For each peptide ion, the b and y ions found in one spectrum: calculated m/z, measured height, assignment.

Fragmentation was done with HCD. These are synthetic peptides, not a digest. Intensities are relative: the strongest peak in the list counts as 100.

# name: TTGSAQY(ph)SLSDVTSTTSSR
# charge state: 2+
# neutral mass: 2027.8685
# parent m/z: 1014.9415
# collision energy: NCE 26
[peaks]
203.103|5 b2
262.151|5 y2
347.156|5 b4
349.183|15 y3
418.193|5 b5
450.231|27 y4
546.252|14 b6
551.278|27 y5
638.310|50 y6
739.358|100 y7
789.281|23 b7
806.349|26 y14(2+)
838.427|27 y8
841.867|21 y15(2+)
876.313|4 b8
885.383|5 y16(2+)
913.894|44 y17(2+)
953.453|36 y9
964.418|7 y18(2+)
989.398|5 b9
1040.485|93 y10
1153.570|31 y11
1191.457|14 b11
1240.602|79 y12
1290.525|14 b12
1391.573|6 b13
1483.631|38 y13
1611.690|6 y14
//

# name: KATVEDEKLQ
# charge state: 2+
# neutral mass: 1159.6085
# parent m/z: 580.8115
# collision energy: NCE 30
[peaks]
147.076|100 y1
200.139|18 b2
260.160|23 y2
301.187|5 b3
388.255|8 y3
400.255|10 b4
507.777|41 b9(2+)
517.298|15 y4
529.298|4 b5
632.325|11 y5
644.325|20 b6
761.368|16 y6
773.368|22 b7
860.436|11 y7
901.463|31 b8
961.484|25 y8
1032.521|18 y9
//

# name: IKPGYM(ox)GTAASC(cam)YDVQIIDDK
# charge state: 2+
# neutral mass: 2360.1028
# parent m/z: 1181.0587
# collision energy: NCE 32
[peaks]
147.113|18 y1
242.186|14 b2
262.140|65 y2
377.167|64 y3
490.251|68 y4
603.335|35 y5
731.393|30 y6
766.331|27 b14(2+)
830.462|26 y7
945.489|12 y8
1060.469|100 y19(2+)
1093.535|7 b11
1108.552|9 y9
1124.517|7 y20(2+)
1268.583|15 y10
1355.615|23 y11
1426.652|16 y12
1497.689|12 y13
1531.656|5 b14
1598.737|8 y14
1655.758|12 y15
//

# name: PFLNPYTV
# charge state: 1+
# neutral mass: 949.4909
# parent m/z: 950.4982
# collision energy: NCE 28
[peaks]
245.128|31 b2
358.213|34 b3
472.255|100 b4
479.250|75 y4
593.293|26 y5
732.372|14 b6
833.419|16 b7
//